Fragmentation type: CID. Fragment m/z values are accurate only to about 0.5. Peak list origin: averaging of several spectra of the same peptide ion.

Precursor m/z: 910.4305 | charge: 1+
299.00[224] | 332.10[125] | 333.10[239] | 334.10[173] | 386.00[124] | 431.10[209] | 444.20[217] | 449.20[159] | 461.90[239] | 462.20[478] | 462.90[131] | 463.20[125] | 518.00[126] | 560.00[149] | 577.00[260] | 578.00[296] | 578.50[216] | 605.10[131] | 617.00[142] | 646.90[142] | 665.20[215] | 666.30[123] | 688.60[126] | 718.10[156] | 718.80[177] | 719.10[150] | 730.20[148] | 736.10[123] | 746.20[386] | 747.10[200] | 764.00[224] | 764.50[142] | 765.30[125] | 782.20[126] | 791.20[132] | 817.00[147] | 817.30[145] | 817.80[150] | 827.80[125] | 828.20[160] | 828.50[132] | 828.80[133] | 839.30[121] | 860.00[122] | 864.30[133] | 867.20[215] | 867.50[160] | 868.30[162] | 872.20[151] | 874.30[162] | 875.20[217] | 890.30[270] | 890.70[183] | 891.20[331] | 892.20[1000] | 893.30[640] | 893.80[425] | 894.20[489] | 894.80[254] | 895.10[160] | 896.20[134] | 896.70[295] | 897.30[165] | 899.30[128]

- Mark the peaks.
  y3 = 333.10 | y4 = 462.20 | b4-H2O = 560.00 | b4 = 578.00 | b5 = 665.20 | b5 iso1 = 666.30 | b6-H2O = 746.20 | b6-H2O iso1 = 747.10 | precursor-H2O = 892.20

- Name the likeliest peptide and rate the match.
  FWDESVK, probability 0.99

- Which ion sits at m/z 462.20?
  m/z 462.20 = y4; the last 4 residues (ESVK), charge 1+.

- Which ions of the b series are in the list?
  b4 and b5.

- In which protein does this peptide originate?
  Argininosuccinate synthase (argG, P0A6E4), residues 225 to 231.